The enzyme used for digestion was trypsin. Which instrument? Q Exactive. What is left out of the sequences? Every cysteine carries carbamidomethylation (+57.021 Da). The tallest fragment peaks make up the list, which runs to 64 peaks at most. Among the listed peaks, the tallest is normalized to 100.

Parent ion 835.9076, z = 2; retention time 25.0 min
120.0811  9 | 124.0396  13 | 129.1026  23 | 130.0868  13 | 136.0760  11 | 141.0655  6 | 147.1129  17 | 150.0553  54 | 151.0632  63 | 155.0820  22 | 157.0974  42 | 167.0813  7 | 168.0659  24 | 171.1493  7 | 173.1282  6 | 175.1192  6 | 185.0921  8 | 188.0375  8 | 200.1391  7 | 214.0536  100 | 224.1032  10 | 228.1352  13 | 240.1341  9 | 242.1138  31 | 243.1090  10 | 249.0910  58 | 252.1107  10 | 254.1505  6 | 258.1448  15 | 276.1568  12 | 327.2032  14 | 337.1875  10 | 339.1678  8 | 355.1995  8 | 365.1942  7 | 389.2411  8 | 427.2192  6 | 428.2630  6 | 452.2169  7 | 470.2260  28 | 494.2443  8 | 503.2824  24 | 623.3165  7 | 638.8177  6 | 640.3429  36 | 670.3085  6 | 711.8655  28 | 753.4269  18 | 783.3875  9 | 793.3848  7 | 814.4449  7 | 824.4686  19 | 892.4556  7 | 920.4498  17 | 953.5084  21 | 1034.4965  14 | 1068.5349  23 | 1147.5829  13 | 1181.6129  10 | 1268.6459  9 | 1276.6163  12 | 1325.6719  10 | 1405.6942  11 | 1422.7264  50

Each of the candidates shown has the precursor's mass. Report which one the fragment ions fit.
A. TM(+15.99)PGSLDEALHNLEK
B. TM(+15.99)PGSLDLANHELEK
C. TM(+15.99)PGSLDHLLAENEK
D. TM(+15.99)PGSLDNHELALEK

TM(+15.99)PGSLDEALHNLEK, option A. The matched b and y ions number 15 for A, 11 for B, 10 for C and 11 for D.

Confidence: 99%
Annotated peaks:
- y1, 147.1129
- y2, 276.1568
- y3, 389.2411
- y4, 503.2824
- y5, 640.3429
- y6, 753.4269
- y7, 824.4686
- y8, 953.5084
- y9, 1068.5349
- y10, 1181.6129
- y11, 1268.6459
- y12, 1325.6719
- y13, 1422.7264
- y13^2, 711.8655
- b2, 249.0910
- y1-H2O, 129.1026
- y1-NH3, 130.0868
- y2-H2O, 258.1448
- y5-NH3, 623.3165
- y13-NH3, 1405.6942
- b2-CH4SO, 185.0921
- b4-CH4SO, 339.1678
- int. PGS-H2O, 224.1032
- int. PGS, 242.1138
- int. PGSL, 355.1995
- int. LHN, 365.1942
- int. PGSLD, 470.2260